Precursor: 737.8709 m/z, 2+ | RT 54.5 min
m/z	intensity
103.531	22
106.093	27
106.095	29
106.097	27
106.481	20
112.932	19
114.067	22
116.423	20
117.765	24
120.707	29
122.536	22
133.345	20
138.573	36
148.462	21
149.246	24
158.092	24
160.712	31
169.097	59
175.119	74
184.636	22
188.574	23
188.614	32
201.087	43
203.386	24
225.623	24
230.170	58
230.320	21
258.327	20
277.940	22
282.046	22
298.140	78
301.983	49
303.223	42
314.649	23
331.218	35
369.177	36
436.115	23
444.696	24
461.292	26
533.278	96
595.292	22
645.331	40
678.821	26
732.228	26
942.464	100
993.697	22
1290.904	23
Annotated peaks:
ion	m/z
y1 +R	175.119
y6	645.331
y9 +PAE	942.464
b1 +(tmt)-T	331.218
b3 +SD	533.278
y1-17	158.092
a1	303.223
PAE internal	298.140
PAEA internal	369.177
cleaved tag	230.170
Proposed peptides: {"(tmt)-TSDPAEAAEQAR": "90%"}
Mods: a TMT 6/10/11-plex tag on the N-terminus
Chemical formula: C57[13C]4H100N17[15N]O24
Precursor mass error: +0.7 ppm
Bonds covered: 4 of 11

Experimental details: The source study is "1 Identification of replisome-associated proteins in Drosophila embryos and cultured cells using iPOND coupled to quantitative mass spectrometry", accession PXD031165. Material from Drosophila melanogaster was analysed. Recorded for this sample: material: whole embryos; time: 3-5 h after egg laying (post-MZT); extract: iPOND streptavidin pull-down of EdU-labelled nascent chromatin; multiplexed conditions: EdU pulse and thymidine chase replicates. Protein cleavage by trypsin. The experiment used HCD for fragmentation.